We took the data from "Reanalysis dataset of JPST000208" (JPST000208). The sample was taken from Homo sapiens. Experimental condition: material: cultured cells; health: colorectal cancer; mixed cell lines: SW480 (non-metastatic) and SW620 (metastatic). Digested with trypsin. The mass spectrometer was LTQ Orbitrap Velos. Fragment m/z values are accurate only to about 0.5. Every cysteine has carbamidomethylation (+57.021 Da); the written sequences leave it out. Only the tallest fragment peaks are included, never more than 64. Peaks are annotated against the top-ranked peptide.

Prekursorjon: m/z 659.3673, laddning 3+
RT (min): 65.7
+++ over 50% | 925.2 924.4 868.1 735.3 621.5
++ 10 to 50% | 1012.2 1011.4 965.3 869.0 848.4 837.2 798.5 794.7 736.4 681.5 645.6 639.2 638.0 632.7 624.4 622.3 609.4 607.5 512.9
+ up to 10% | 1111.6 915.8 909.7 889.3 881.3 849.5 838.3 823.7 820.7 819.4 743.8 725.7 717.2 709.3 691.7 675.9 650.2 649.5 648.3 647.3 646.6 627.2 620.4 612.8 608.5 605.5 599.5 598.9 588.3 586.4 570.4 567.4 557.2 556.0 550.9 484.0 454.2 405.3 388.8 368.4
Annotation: y4 at 454.2, y10^2 at 570.4, b10^2 at 621.5, y6 at 638.0, y7-H2O at 717.2, y7 at 735.3, y7+i at 736.4, y13^2 at 743.8, y14^2 at 794.7, b7-H2O at 819.4, b7 at 837.2, b7+i at 838.3, y8 at 848.4, y8+i at 849.5, y15^2 at 868.1, y16^2 at 924.4, b8 at 965.3, y9 at 1011.4, y9+i at 1012.2
Best match: KIFTFAEKYLPALGYSK
Probability: 99%
Chemical formula: C97H146N20O24 | Error: -0.9 ppm | Matched intensity: 52% | Bond coverage: 10 of 16 | Observed mass: 1975.080 Da | Order not shown by the fragments: F5-E7, A12-L13, G14-K17